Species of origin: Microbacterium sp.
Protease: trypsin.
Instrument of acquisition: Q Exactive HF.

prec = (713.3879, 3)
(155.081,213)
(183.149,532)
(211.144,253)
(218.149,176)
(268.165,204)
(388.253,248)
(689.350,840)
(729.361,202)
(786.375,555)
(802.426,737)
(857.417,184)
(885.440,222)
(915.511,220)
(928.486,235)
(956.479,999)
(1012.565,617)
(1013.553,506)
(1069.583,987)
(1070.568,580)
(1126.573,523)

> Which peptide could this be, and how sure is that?
IGRGTEDGVAIGPLIDADAVAK (0.99)

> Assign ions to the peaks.
155.081: GP internal, 183.149: PL-CO internal, 211.144: PL internal, 218.149: y2, 268.165: IGP internal, 388.253: y4, 689.350: y7, 729.361: b7, 786.375: b8, 802.426: y8, 885.440: b9, 915.511: y9, 928.486: a10, 956.479: b10, 1012.565: y10, 1069.583: b11, 1126.573: b12

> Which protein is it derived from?
NAD-dependent succinate-semialdehyde dehydrogenase (NMQ05_14295, A0ACD4B3R4, Microbacterium maritypicum), residues 323 to 344.

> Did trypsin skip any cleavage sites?
Cleavage did not occur after R3; the total is 1.

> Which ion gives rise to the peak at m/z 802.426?
m/z 802.426 is y8: the last 8 residues (IDADAVAK), charge 1+.